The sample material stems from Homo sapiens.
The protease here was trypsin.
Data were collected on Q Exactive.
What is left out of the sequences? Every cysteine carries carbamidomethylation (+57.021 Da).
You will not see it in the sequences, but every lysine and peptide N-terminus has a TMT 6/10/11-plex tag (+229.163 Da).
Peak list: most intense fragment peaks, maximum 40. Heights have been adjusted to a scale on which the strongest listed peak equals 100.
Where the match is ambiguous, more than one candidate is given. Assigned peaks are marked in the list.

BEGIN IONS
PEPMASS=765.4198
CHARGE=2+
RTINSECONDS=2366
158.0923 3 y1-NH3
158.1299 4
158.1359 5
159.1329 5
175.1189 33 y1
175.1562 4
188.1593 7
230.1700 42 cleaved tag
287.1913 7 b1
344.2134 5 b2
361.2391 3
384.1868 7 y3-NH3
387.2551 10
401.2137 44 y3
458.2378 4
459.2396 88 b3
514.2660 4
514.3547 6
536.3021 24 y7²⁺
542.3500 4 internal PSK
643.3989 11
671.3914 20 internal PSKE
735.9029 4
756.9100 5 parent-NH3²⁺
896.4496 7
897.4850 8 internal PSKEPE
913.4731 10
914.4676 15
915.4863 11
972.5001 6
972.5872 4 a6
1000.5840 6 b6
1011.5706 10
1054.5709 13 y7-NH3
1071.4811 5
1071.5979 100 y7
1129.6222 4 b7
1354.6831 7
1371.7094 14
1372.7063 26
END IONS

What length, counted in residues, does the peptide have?
Length: 10 residues.

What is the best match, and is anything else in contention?
GGDPSKEPER, probability 99%

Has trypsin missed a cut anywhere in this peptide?
Uncut after K6; total 1.

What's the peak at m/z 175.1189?
The peak at m/z 175.1189 comes from y1, that is, the last residue (R), charge 1+.

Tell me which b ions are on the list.
b1, b2, b3, b6 and b7.